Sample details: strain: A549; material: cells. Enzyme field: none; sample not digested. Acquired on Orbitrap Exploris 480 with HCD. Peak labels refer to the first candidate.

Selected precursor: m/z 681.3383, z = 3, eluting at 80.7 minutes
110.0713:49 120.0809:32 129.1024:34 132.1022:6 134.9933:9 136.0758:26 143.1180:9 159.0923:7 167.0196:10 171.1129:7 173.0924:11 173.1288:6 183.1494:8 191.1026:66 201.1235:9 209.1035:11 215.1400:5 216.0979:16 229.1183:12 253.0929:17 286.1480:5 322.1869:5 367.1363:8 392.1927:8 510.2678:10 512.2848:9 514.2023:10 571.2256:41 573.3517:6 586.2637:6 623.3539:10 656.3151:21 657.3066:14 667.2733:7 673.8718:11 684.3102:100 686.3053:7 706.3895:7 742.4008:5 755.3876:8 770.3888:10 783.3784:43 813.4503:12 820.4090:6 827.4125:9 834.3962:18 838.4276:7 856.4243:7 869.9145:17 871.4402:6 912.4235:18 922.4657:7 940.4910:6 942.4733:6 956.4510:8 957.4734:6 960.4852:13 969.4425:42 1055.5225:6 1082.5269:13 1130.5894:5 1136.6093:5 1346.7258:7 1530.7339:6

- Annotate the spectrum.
  191.1026 is y2 +TA | 512.2848 is y5 +HAI | 813.4503 is y8 +TTV | 960.4852 is y9 +M[+15.9949] | 1130.5894 is y11 +GL | 253.0929 is b2 +HD | 367.1363 is b3 +N | 514.2023 is b4 +F | 571.2256 is b5 +G | 684.3102 is b6 +I | 783.3784 is b7 +V | 392.1927 is b7²⁺ | 912.4235 is b8 +E | 969.4425 is b9 +G | 1082.5269 is b10 +L | 1530.7339 is b14 | 834.3962 is b15²⁺ +H | 869.9145 is b16²⁺ +A | 173.0924 is y2-H2O | 942.4733 is y9-H2O | 656.3151 is a6 | 755.3876 is a7 | 143.1180 is int GI-CO | 171.1129 is int GI | 173.1288 is int TV-CO | 201.1235 is int TV | 209.1035 is int HA | 215.1400 is int IT | 229.1183 is int VE | 322.1869 is int HAI | 110.0713 is H immonium | 120.0809 is F immonium

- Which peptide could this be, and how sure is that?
  HDNFGIVEGLM[+15.9949]TTVHAITA (very strong)

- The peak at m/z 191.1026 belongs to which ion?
  Identity of m/z 191.1026: y2 - the last 2 residues (TA), charge 1+.

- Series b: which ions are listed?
  b2, b3, b4, b5, b6, b7, b8, b9, b10, b14, b15 and b16.

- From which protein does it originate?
  Glyceraldehyde-3-phosphate dehydrogenase (GAPDH, P04406, Homo sapiens), residues 165 to 183.

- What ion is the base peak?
  mz=684.3102; ion=b6; description=the first 6 residues (HDNFGI), charge 1+